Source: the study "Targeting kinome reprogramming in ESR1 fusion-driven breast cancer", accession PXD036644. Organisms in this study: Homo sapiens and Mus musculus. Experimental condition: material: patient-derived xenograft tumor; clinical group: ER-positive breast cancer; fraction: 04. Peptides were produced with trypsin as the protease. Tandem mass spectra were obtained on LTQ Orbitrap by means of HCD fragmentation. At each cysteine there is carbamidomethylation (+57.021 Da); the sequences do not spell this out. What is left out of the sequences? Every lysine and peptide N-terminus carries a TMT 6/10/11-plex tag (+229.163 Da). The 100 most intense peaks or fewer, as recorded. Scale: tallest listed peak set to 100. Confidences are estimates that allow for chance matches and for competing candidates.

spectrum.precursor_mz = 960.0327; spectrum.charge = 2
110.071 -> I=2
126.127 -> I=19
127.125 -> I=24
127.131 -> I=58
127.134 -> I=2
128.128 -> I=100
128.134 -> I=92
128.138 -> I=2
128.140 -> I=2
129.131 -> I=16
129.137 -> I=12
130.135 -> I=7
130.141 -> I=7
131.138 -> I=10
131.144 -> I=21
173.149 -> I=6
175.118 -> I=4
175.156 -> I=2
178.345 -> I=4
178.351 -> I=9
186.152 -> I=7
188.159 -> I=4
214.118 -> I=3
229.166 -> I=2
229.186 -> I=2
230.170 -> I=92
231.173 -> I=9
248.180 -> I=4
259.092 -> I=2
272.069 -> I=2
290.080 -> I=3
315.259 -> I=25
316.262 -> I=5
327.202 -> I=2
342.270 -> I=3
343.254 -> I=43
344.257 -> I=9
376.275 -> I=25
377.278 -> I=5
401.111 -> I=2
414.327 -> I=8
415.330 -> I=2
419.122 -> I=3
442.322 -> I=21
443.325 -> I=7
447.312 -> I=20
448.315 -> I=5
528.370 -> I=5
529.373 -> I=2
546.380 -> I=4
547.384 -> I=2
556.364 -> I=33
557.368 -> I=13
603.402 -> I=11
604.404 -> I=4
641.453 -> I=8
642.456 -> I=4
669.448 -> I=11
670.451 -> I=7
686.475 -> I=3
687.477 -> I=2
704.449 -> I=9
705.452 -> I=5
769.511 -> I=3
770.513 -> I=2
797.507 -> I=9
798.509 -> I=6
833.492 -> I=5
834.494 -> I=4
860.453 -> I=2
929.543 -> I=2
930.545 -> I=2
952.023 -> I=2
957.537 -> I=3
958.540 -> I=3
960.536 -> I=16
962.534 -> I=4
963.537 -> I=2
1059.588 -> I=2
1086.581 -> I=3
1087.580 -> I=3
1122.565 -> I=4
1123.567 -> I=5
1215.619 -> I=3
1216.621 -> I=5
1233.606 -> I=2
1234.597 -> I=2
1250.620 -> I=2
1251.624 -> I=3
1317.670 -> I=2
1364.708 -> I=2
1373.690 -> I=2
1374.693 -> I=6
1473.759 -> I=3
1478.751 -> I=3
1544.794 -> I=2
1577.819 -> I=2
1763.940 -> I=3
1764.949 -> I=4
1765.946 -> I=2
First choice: LVNLQCEETGVAK
Certainty: 99%
Runners-up: none in contention
Modified residues: only the fixed ones
Calculated monoisotopic mass: 1918.0599 Da
Precursor mass error: -4.7 ppm
Share of listed intensity explained: 88%
Backbone bonds with an ion: 12 of 12
Organism: Homo sapiens
Residues whose order the peaks leave open: none
Labelled peaks:
| m/z | ion |
|---|---|
| 376.28 | y1 +K |
| 447.31 | y2 +A |
| 546.38 | y3 +V |
| 603.40 | y4 +G |
| 704.45 | y5 +T |
| 833.49 | y6 +E |
| 962.53 | y7 +E |
| 1122.57 | y8 +C |
| 1250.62 | y9 +Q |
| 343.25 | b1 +L |
| 442.32 | b2 +V |
| 556.36 | b3 +N |
| 669.45 | b4 +L |
| 797.51 | b5 +Q |
| 957.54 | b6 +C |
| 1086.58 | b7 +E |
| 1215.62 | b8 +E |
| 1373.69 | b10 +TG |
| 1233.61 | y9-NH3 |
| 315.26 | a1 |
| 414.33 | a2 |
| 528.37 | a3 |
| 641.45 | a4 |
| 769.51 | a5 |
| 929.54 | a6 |
| 214.12 | int. VN |
| 259.09 | int. EE |
| 272.07 | int. CE-H2O |
| 290.08 | int. CE |
| 327.20 | int. VNL |
| 401.11 | int. CEE-H2O |
| 419.12 | int. CEE |
| 230.17 | intact tag |
| 126.13 | tag reporter |
| 127.13 | tag reporter |
| 127.13 | tag reporter |
| 127.13 | tag reporter |
| 128.13 | tag reporter |
| 128.13 | tag reporter |
| 128.14 | tag reporter |
| 128.14 | tag reporter |
| 129.13 | tag reporter |
| 129.14 | tag reporter |
| 130.14 | tag reporter |
| 130.14 | tag reporter |
| 131.14 | tag reporter |
| 131.14 | tag reporter |
| 231.17 | intact tag iso1 |
| 316.26 | a1 iso1 |
| 344.26 | b1 iso1 |
| 377.28 | y1 iso1 |
| 415.33 | a2 iso1 |
| 443.33 | b2 iso1 |
| 448.32 | y2 iso1 |
| 529.37 | a3 iso1 |
| 547.38 | y3 iso1 |
| 557.37 | b3 iso1 |
| 604.40 | y4 iso1 |
| 642.46 | a4 iso1 |
| 670.45 | b4 iso1 |
| 705.45 | y5 iso1 |
| 770.51 | a5 iso1 |
| 798.51 | b5 iso1 |
| 834.49 | y6 iso1 |
| 930.55 | a6 iso1 |
| 958.54 | b6 iso1 |
| 963.54 | y7 iso1 |
| 1123.57 | y8 iso1 |